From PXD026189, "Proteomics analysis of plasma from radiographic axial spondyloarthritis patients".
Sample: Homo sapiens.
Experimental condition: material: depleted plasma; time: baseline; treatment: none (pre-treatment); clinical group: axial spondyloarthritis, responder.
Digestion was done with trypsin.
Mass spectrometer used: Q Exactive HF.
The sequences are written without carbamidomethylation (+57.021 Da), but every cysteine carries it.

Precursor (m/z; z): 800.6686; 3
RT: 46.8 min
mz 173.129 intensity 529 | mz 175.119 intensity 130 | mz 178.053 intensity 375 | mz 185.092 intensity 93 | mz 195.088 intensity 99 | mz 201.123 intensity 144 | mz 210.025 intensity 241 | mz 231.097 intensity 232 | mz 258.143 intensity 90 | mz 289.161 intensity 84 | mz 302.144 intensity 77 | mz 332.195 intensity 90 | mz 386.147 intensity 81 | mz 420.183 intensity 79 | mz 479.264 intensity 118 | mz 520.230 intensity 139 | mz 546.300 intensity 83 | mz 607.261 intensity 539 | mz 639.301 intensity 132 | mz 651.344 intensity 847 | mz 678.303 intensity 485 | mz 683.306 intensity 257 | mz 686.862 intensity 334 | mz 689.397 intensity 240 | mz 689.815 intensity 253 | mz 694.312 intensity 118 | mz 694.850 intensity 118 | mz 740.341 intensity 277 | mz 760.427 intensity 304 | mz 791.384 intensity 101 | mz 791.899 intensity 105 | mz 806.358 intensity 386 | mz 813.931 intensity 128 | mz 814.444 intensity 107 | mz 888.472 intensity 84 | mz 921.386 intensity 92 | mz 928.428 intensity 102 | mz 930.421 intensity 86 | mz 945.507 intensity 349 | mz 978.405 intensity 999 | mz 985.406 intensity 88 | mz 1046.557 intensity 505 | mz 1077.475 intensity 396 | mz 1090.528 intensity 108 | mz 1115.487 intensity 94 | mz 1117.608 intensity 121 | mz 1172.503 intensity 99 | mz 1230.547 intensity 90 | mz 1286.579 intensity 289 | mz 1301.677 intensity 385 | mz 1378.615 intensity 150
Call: GSFQCGPCQPGFVGDQASGCQR [0.90]
Modifications: only the fixed ones
Theoretical neutral mass: 2398.9841 Da
Error: -0.1 ppm
From protein: Cartilage oligomeric matrix protein (COMP, P49747)
Neutral mass: 2398.984 Da
Fragment annotation:
mz 173.129 intensity 529 ? | mz 175.119 intensity 130 y1 | mz 178.053 intensity 375 ? | mz 185.092 intensity 93 ? | mz 195.088 intensity 99 ? | mz 201.123 intensity 144 ? | mz 210.025 intensity 241 ? | mz 231.097 intensity 232 ? | mz 258.143 intensity 90 ? | mz 289.161 intensity 84 ? | mz 302.144 intensity 77 ? | mz 332.195 intensity 90 ? | mz 386.147 intensity 81 PCQ internal | mz 420.183 intensity 79 b4 | mz 479.264 intensity 118 ? | mz 520.230 intensity 139 y4 | mz 546.300 intensity 83 ? | mz 607.261 intensity 539 y5 | mz 639.301 intensity 132 ? | mz 651.344 intensity 847 ? | mz 678.303 intensity 485 y6 | mz 683.306 intensity 257 ? | mz 686.862 intensity 334 ? | mz 689.397 intensity 240 ? | mz 689.815 intensity 253 y13^2+ | mz 694.312 intensity 118 ? | mz 694.850 intensity 118 ? | mz 740.341 intensity 277 ? | mz 760.427 intensity 304 ? | mz 791.384 intensity 101 ? | mz 791.899 intensity 105 ? | mz 806.358 intensity 386 y7 | mz 813.931 intensity 128 ? | mz 814.444 intensity 107 ? | mz 888.472 intensity 84 ? | mz 921.386 intensity 92 y8 | mz 928.428 intensity 102 ? | mz 930.421 intensity 86 ? | mz 945.507 intensity 349 ? | mz 978.405 intensity 999 y9 | mz 985.406 intensity 88 ? | mz 1046.557 intensity 505 ? | mz 1077.475 intensity 396 y10 | mz 1090.528 intensity 108 ? | mz 1115.487 intensity 94 ? | mz 1117.608 intensity 121 ? | mz 1172.503 intensity 99 ? | mz 1230.547 intensity 90 ? | mz 1286.579 intensity 289 ? | mz 1301.677 intensity 385 ? | mz 1378.615 intensity 150 y13